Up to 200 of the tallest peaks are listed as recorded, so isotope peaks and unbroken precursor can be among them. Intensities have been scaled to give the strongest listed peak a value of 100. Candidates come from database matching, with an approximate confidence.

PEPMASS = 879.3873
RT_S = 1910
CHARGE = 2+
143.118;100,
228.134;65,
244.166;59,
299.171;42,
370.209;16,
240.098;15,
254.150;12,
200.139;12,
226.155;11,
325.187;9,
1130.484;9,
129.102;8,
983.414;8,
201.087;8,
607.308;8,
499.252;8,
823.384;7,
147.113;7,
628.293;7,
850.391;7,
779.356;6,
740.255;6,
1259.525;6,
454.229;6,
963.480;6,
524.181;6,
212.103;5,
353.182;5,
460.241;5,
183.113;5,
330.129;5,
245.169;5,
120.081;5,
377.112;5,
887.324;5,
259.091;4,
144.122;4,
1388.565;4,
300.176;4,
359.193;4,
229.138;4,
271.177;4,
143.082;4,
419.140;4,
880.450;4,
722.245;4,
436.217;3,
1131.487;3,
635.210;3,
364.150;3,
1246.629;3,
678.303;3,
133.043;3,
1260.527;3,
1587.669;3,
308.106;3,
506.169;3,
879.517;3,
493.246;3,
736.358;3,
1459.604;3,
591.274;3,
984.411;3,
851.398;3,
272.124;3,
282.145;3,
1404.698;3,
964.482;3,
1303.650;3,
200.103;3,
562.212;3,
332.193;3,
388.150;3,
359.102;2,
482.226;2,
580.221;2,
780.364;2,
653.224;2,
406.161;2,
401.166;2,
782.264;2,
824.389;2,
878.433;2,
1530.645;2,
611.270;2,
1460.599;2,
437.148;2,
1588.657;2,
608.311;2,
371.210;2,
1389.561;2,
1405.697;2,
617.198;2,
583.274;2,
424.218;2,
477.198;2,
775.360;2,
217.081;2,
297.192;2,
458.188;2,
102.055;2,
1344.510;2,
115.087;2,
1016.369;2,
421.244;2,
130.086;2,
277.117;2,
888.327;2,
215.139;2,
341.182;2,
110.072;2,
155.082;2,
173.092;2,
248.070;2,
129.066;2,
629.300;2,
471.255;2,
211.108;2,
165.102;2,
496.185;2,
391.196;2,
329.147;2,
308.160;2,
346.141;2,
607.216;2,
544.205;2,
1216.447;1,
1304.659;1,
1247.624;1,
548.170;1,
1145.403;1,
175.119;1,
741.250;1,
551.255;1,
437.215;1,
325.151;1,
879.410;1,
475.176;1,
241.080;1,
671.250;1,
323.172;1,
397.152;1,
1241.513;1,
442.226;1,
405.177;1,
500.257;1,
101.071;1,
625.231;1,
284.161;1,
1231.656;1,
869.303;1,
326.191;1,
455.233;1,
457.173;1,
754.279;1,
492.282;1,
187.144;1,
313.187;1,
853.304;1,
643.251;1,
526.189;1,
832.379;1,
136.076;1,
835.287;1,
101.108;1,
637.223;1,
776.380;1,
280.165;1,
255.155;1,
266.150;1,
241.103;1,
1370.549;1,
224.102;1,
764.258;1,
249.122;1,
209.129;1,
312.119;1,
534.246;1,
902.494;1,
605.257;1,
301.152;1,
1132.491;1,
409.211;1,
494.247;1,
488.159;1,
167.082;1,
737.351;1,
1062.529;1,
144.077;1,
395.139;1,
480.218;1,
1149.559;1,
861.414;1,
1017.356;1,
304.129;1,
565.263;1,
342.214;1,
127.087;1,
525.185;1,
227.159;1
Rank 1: [+57.0215]-LGAAEEFC[+57.0215]SEFTDPK - 85%
PTMs: carbamidomethylation on the N-terminus and carbamidomethylation on C8
Theoretical neutral mass: 1756.7614 Da
Precursor mass error: -0.8 ppm
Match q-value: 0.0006
Precursor neutral mass: 1756.760 Da
Matched peaks: y1 at 147.113; y2 at 244.166; y3 at 359.193; y4 at 460.241; y5 at 607.308; y6 at 736.358; y7 at 823.384; y8 at 983.414; y9 at 1130.484; y10 at 1259.525; y11 at 1388.565; y12 at 1459.604; y13 at 1530.645; y14 at 1587.669; b2 at 228.134; b3 at 299.171; b4 at 370.209; b5 at 499.252; b6 at 628.293; b7 at 775.360; y1-H2O at 129.102; y1-NH3 at 130.086; y2-H2O at 226.155; y3-H2O at 341.182; y4-H2O at 442.226; y10-H2O at 1241.513; y11-H2O at 1370.549; a1 at 143.118; a2 at 200.139; a3 at 271.177; a4 at 342.214; a5 at 471.255; int. GA-CO at 101.071; int. AA-CO at 115.087; int. GA at 129.066; int. AA at 143.082; int. AE-CO at 173.092; int. GAA at 200.103; int. AE at 201.087; int. SE at 217.081; int. EE-H2O at 241.080; int. C[+57.0215]S at 248.070; int. FT at 249.122; int. EE at 259.091; int. AAE at 272.124; int. EF at 277.117; int. FC[+57.0215] at 308.106; int. AEE-H2O at 312.119; int. GAAE at 329.147; int. AEE at 330.129; int. SEF-H2O at 346.141; int. C[+57.0215]SE-H2O at 359.102; int. SEF at 364.150; int. C[+57.0215]SE at 377.112; int. EEF-H2O at 388.150; int. FC[+57.0215]S at 395.139; int. AAEE at 401.166; int. EEF at 406.161; int. EFC[+57.0215]-H2O at 419.140; int. EFC[+57.0215] at 437.148; int. AEEF at 477.198; int. EFC[+57.0215]S at 524.181; imm K at 101.108; imm E at 102.055; imm F at 120.081; imm C(cam) at 133.043; a1+i at 144.122; y2-H2O+i at 227.159; b2+i at 229.138; y2+i at 245.169; b3+i at 300.176; b4+i at 371.210; b5+i at 500.257; int. EFC[+57.0215]S+i at 525.185; y5+i at 608.311; b6+i at 629.300; y7+i at 824.389; y8+i at 984.411; y9+i at 1131.487; y9+2i at 1132.491; y10+i at 1260.527; y11+i at 1389.561; y12+i at 1460.599

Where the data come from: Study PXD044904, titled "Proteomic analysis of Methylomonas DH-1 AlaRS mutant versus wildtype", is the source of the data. The biological source of the sample is Methylomonas sp. Experimental condition: strain: DH-1; material: cells; medium: nitrate mineral salts medium with 20% methane. Digest: trypsin. Measured on Q Exactive Plus (HCD).